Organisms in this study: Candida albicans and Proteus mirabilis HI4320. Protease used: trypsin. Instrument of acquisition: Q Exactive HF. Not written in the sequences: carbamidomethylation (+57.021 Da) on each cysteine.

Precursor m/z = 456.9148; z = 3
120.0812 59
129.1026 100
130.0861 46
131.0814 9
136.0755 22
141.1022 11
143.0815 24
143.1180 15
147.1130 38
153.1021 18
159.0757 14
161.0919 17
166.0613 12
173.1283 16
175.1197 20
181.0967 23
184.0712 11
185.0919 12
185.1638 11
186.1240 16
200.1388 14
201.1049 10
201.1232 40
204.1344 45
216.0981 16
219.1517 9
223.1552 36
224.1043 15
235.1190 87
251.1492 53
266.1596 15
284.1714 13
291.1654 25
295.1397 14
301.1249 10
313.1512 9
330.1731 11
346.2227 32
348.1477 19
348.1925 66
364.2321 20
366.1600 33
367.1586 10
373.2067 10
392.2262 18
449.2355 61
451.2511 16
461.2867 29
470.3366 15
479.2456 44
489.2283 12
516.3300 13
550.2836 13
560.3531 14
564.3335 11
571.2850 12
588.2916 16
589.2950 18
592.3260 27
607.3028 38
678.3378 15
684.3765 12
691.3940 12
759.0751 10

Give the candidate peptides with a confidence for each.
MPHLLVAGTTGSGK, 99%

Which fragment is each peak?
129.10 -> y1-18; 348.19 -> y4; 449.24 -> y5; 130.09 -> y1-17; 204.13 -> y2; 479.25 -> b4; 147.11 -> y1; 607.30 -> y7; 366.16 -> b3; 461.29 -> int PHLL; 592.33 -> b5; 291.17 -> y3; 364.23 -> int HLL; 348.15 -> b3-18; 589.30 -> y7-18; 451.25 -> a4; 186.12 -> y2-18; 678.34 -> y8; 560.35 -> int PHLLV; 550.28 -> y6; 691.39 -> b6; 564.33 -> a5; 330.17 -> y4-18; 201.10 -> a2